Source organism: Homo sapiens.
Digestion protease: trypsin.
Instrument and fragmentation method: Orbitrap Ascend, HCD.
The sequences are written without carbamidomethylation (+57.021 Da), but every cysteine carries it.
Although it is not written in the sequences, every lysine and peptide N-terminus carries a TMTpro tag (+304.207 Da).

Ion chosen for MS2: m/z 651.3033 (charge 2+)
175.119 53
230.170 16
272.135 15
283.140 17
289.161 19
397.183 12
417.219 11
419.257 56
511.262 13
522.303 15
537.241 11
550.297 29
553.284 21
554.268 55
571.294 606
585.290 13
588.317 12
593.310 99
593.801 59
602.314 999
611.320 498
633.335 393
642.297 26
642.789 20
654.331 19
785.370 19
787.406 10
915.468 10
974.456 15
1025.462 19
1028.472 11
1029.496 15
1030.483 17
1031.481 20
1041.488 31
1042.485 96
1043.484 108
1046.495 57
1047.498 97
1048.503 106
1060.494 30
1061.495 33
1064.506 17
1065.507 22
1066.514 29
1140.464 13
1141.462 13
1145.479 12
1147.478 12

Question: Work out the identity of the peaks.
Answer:
ion	m/z
y1	175.119
y2-NH3	272.135
int(PGQ)	283.140
y2	289.161
int(PGQN)	397.183
y3	417.219
b1	419.257
a2	522.303
b2	550.297
y5-NH3	554.268
y5	571.294
precursor-H3PO4(2+)	602.314
b3-H3PO4	633.335
precursor-H2O(2+)	642.297
precursor-NH3(2+)	642.789
y6-H3PO4	654.331
y7-H3PO4	785.370
b5-H3PO4	787.406
b6-H3PO4	915.468

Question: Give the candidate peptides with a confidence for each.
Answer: NMT(ph)PGQNR (prob. 0.99)

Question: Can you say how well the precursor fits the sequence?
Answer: Error in ppm: +0.1 (calculated m/z 651.3033).

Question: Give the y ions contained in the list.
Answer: y1, y2, y3 and y5.

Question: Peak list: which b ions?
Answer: b1 and b2.